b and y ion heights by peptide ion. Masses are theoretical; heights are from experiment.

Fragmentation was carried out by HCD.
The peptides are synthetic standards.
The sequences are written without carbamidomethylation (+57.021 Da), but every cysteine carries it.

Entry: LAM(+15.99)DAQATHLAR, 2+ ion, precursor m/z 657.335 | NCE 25
175.12 <14>(y1) 185.13 <11>(b2) 246.16 <18>(y2) 332.16 <15>(b3) 359.24 <15>(y3) 434.24 <6>(y8^2+) 447.19 <18>(b4) 491.76 <2>(y9^2+)
496.30 <26>(y4) 518.23 <15>(b5) 565.27 <100>(y10^2+) 570.28 <2>(b11^2+) 597.35 <31>(y5) 600.79 <52>(y11^2+) 646.29 <12>(b6) 668.38 <47>(y6)
717.32 <8>(b7) 796.44 <48>(y7) 818.37 <5>(b8) 867.48 <31>(y8) 955.43 <8>(b9) 982.51 <40>(y9) 1068.51 <9>(b10) 1129.54 <9>(y10)
1139.55 <9>(b11) 1200.58 <2>(y11)

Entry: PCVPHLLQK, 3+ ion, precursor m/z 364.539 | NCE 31
147.11 <39>(y1) 258.09 <46>(b2) 275.17 <23>(y2) 296.14 <100>(b5^2+) 319.70 <15>(y5^2+) 352.68 <35>(b6^2+) 357.16 <73>(b3) 368.23 <44>(y6^2+)
388.26 <31>(y3) 409.22 <5>(b7^2+) 454.21 <33>(b4) 501.34 <36>(y4) 591.27 <63>(b5) 638.40 <16>(y5) 704.35 <5>(b6) 735.45 <65>(y6)

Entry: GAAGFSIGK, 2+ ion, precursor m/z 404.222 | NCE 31
129.07 <86>(b2) 147.11 <14>(y1) 200.10 <11>(b3) 204.13 <68>(y2) 257.12 <4>(b4) 276.16 <6>(y5^2+) 317.22 <33>(y3) 340.19 <3>(y7^2+)
404.25 <49>(y4) 551.32 <32>(y5) 608.34 <100>(y6) 679.38 <79>(y7)

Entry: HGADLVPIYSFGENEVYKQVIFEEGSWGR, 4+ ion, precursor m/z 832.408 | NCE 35
175.12 <8>(y1) 195.09 <5>(b2) 232.14 <6>(y2) 266.12 <4>(b3) 297.16 <3>(b6^2+) 345.68 <10>(b7^2+) 381.15 <15>(b4) 402.22 <1>(b8^2+)
418.22 <5>(y3) 494.24 <32>(b5) 505.25 <5>(y4) 527.27 <1>(b10^2+) 562.27 <25>(y5) 593.30 <100>(b6) 690.36 <2>(b7) 691.32 <19>(y6)
718.37 <2>(y12^2+) 803.44 <19>(b8) 815.38 <2>(b15^2+) 820.36 <14>(y7) 849.44 <1>(y14^2+) 941.46 <1>(b25^3+) 966.50 <5>(b9) 967.43 <30>(y8)
1053.54 <2>(b10) 1064.01 <2>(y18^2+) 1074.52 <2>(b19^2+) 1080.51 <21>(y9) 1137.54 <2>(y19^2+) 1179.58 <7>(y10) 1180.60 <7>(b21^2+) 1262.59 <1>(y21^2+)
1307.64 <8>(y11) 1435.73 <5>(y12) 1598.80 <5>(y13) 1697.86 <1>(y14) 1728.82 <1>(b16)